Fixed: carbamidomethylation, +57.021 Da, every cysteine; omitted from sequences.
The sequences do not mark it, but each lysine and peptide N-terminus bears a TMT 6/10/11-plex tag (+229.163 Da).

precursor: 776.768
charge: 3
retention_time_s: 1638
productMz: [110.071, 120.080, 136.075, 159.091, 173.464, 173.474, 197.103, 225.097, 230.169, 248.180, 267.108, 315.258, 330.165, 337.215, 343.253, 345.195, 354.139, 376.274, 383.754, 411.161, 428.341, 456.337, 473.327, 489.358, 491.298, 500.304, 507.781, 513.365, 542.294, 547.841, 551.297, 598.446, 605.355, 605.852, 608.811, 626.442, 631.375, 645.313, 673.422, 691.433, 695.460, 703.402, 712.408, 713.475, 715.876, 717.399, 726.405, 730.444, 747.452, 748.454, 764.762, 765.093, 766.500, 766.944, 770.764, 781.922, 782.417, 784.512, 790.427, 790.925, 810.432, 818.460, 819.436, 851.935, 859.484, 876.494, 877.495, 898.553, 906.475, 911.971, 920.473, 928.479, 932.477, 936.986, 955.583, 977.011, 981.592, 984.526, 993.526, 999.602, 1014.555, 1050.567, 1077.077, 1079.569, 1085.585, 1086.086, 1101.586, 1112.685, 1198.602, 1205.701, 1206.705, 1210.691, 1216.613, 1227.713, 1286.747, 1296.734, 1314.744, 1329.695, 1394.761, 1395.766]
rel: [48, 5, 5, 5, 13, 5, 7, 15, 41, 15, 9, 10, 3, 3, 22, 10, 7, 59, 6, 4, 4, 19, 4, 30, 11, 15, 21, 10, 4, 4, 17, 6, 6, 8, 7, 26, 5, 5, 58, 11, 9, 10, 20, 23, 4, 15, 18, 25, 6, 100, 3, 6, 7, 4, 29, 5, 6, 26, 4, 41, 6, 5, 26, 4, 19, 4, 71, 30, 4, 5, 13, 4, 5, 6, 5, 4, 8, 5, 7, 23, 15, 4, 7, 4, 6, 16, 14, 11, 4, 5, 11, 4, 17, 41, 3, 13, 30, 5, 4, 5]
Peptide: LIGLSANTLDSHEGW(ox)IK
Match confidence: 90%
PTMs: oxidation on W15
Theoretical neutral mass: 2327.2891 Da
Source protein: Putative mitochondrial peroxiredoxin prx1 protein (CTHT_0047710, G0SAT5)
Species: Chaetomium thermophilum
Neutral mass: 2327.282 Da
Stretches of unproven order: G3-L4
Peak identities: 110.071 (imm(H)) | 159.091 (imm(W)) | 197.103 (int. SH-CO) | 225.097 (int. SH) | 230.169 (cleaved tag) | 267.108 (int. HE) | 315.258 (a(1)) | 330.165 (int. TLD) | 343.253 (b(1)) | 354.139 (int. SHE) | 376.274 (y(1)) | 411.161 (int. SHEG) | 428.341 (a(2)) | 456.337 (b(2)) | 489.358 (y(2)) | 507.781 (y(6)^2+) | 542.294 (y(7)-H2O^2+) | 551.297 (y(7)^2+) | 598.446 (a(4)) | 608.811 (y(8)^2+) | 626.442 (b(4)) | 673.422 (y(3)-H2O) | 691.433 (y(3)) | 695.460 (b(5)-H2O) | 713.475 (b(5)) | 715.876 (y(10)^2+) | 717.399 (b(12)-H2O^2+) | 726.405 (b(12)^2+) | 730.444 (y(4)-H2O) | 748.454 (y(4)) | 766.500 (b(6)-H2O) | 770.764 (precursor-H2O^3+) | 781.922 (b(13)-H2O^2+) | 782.417 (b(13)-NH3^2+) | 784.512 (b(6)) | 790.925 (b(13)^2+) | 810.432 (b(14)-H2O^2+) | 819.436 (b(14)^2+) | 851.935 (y(13)^2+) | 859.484 (y(5)-H2O) | 877.495 (y(5)) | 898.553 (b(7)) | 920.473 (b(15)^2+) | 928.479 (y(15)-NH3^2+) | 936.986 (y(15)^2+) | 977.011 (b(16)^2+) | 981.592 (b(8)-H2O) | 984.526 (y(16)-H2O^2+) | 993.526 (y(16)^2+) | 999.602 (b(8)) | 1014.555 (y(6)) | 1101.586 (y(7)) | 1112.685 (b(9)) | 1198.602 (y(8)-H2O) | 1210.691 (b(10)-NH3) | 1216.613 (y(8)) | 1227.713 (b(10)) | 1286.747 (a(11)) | 1296.734 (b(11)-H2O) | 1314.744 (b(11)) | 1329.695 (y(9))

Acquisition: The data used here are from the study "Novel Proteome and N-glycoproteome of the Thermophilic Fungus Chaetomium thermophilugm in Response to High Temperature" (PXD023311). The analysed material came from Thermochaetoides thermophila. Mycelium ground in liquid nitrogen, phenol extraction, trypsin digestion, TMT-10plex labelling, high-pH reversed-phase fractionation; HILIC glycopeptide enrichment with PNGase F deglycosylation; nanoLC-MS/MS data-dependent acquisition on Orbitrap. The digest was prepared with trypsin. Acquired on Q Exactive Plus with HCD.